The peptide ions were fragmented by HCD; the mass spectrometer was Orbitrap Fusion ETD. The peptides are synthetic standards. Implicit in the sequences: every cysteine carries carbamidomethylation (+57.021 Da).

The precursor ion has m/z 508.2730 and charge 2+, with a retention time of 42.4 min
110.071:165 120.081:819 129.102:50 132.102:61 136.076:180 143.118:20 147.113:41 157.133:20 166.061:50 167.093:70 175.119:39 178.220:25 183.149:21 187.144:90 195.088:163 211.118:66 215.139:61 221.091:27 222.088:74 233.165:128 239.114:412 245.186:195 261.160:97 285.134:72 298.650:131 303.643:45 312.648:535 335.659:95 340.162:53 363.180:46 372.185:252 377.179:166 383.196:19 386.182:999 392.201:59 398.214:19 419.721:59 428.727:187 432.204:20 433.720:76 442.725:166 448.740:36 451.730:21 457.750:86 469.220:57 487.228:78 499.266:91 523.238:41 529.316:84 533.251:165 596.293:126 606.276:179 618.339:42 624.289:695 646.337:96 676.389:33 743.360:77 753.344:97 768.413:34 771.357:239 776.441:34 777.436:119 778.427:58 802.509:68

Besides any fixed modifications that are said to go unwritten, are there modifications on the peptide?
No reportable modification.

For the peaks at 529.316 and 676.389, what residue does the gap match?
Peak-to-peak difference 147.073; matches phenylalanine (F), residue mass 147.068.

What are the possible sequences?
THTFHFLL [secure]

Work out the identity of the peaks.
imm H (110.071), imm F (120.081), y1 (132.102), a2 (211.118), FL-CO internal (233.165), b2 (239.114), y2 (245.186), FL internal (261.160), FH internal (285.134), b5-H2O^2 (303.643), b5^2 (312.648), b3 (340.162), b6-H2O^2 (377.179), b6^2 (386.182), HFL internal (398.214), FHF internal (432.204), b7-H2O^2 (433.720), b7^2 (442.725), y7-H2O^2 (448.740), y7^2 (457.750), b4-H2O (469.220), b4 (487.228), p-H2O^2 (499.266), HTFH internal (523.238), y4 (529.316), TFHF internal (533.251), a5 (596.293), b5-H2O (606.276), b5 (624.289), y5 (676.389), a6 (743.360), b6-H2O (753.344), b6 (771.357), y6 (777.436), y6 M+1 (778.427)

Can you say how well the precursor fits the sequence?
The mass error is +2.7 ppm, as the calculated m/z is 508.2716.

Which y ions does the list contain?
y1, y2, y4, y5, y6 and y7.

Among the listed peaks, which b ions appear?
b2, b3, b4, b5, b6 and b7.